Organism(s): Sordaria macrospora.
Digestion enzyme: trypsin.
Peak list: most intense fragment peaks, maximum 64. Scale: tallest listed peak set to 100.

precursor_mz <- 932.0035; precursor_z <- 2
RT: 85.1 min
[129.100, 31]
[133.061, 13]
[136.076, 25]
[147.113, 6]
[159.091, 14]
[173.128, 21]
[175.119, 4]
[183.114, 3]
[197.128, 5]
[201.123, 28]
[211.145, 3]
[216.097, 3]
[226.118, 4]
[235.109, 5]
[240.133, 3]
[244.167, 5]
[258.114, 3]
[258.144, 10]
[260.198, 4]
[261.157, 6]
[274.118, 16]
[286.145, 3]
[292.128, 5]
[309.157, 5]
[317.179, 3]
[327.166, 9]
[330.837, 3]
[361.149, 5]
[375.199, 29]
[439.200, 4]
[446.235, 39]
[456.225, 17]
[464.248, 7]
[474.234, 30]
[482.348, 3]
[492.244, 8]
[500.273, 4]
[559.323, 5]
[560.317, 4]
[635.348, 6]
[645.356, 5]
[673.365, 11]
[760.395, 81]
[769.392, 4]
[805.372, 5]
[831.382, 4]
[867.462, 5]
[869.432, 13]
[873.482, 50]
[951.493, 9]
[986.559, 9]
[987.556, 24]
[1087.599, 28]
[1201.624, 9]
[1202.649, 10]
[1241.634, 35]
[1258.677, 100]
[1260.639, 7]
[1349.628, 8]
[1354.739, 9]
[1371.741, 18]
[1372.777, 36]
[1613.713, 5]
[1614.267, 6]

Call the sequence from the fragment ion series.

The neutral mass is 1861.992 Da for the 2+ precursor at m/z 932.0035.

For the y series, read from the C-terminus and start from water plus a proton (19.018):
y1 147.113: +128.095 = K
y2 261.157: +114.044 = N
y? 375.199: +114.042 = tentatively N, or G + G
y? 446.235: +71.036 = A
y? 559.323: +113.088 = L/I
y? 673.365: +114.042 = N
y? 760.395: +87.030 = S
y? 873.482: +113.087 = L/I
y? 986.559: +113.077 = L/I
y? 1087.599: +101.040 = T
y? 1258.677: +171.078 = possibly G + N (order not shown)
From the last y ion to the intact peptide (MH+): 604.32 = residues not identified by this step

b-ion series, N-terminus onward, starting at 1.007 (a proton):
b2 201.123: +200.116 = possibly L/I + S, or T + V (order not shown)
b3 258.144: +57.021 = G
b5 492.244: +234.100 = possibly A + Y, or F + S, or H + P (order not shown)

Given the precursor mass, the b ion at 492.244 and the y ion at 1258.677 break bonds that are 113.09 apart: L/I

These steps get as far as [200.116 Da]G[234.100 Da]L[171.078 Da]TLLSNLA[114.042 Da]NK, leaving the gaps open. I and L are not distinguished.

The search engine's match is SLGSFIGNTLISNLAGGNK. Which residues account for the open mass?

200.116: SL, 200.116 by calculation
234.100: SF, 234.100 by calculation
171.078: GN, 171.064 by calculation
114.042: GG, 114.043 by calculation
The peptide's calculated mass is 1861.990 Da.

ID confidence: 99%
Peak identities: [(147.113, "y1"), (173.128, "a2"), (183.114, "b2-H2O"), (201.123, "b2"), (216.097, "int. NT"), (235.109, "int. SF"), (240.133, "b3-H2O"), (258.144, "b3"), (261.157, "y2"), (274.118, "int. GSF-H2O"), (292.128, "int. GSF"), (327.166, "b4-H2O"), (375.199, "y4"), (446.235, "y5"), (464.248, "a5"), (474.234, "b5-H2O"), (492.244, "b5"), (559.323, "y6"), (673.365, "y7"), (760.395, "y8"), (873.482, "y9"), (986.559, "y10"), (1087.599, "y11"), (1241.634, "y13-NH3"), (1258.677, "y13"), (1354.739, "y14-NH3"), (1371.741, "y14")]